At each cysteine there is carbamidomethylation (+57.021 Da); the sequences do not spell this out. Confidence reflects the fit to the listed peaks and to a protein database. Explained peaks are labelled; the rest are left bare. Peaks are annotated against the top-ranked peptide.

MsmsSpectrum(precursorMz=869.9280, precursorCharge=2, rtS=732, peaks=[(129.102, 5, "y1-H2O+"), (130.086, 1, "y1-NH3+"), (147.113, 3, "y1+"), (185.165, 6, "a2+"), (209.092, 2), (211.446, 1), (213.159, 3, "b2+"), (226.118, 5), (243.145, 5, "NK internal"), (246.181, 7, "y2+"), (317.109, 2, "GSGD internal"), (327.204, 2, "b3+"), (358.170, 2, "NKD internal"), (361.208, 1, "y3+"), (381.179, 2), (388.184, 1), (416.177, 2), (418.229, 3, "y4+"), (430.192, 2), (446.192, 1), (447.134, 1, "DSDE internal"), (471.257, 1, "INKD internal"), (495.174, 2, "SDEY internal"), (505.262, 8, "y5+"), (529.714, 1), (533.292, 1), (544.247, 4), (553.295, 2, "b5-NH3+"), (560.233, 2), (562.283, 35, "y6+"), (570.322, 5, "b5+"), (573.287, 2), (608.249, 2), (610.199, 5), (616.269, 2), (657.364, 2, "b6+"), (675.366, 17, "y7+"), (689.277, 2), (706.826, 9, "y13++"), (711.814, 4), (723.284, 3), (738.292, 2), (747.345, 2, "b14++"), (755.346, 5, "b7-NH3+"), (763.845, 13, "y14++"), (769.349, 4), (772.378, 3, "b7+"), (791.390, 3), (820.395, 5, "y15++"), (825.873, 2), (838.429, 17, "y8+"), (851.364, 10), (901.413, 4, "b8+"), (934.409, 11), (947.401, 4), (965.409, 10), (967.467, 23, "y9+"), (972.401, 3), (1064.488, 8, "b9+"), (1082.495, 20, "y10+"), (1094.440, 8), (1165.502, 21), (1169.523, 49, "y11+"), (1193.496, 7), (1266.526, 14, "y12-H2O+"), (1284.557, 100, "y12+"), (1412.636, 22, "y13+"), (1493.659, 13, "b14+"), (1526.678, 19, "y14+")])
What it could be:
#1 VINKDSDEYIGSGDVK (confidence 99%)
Mods: none
Calculated monoisotopic mass: 1737.8421 Da
Precursor error: -0.4 ppm
Order taken from the database: none

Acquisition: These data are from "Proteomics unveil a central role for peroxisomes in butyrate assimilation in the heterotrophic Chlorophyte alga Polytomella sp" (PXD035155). The analysed material came from Polytomella sp. SAG 198.80. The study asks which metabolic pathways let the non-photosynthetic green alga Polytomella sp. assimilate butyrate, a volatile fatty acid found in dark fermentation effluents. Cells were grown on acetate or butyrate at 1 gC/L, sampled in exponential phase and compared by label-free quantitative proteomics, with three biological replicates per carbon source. Experimental condition: strain: SAG 198.80; material: cells; medium: HAP medium with acetate (1 gC/L); time: exponential growth phase. Protease: trypsin. Mass spectrometer: Q Exactive HF.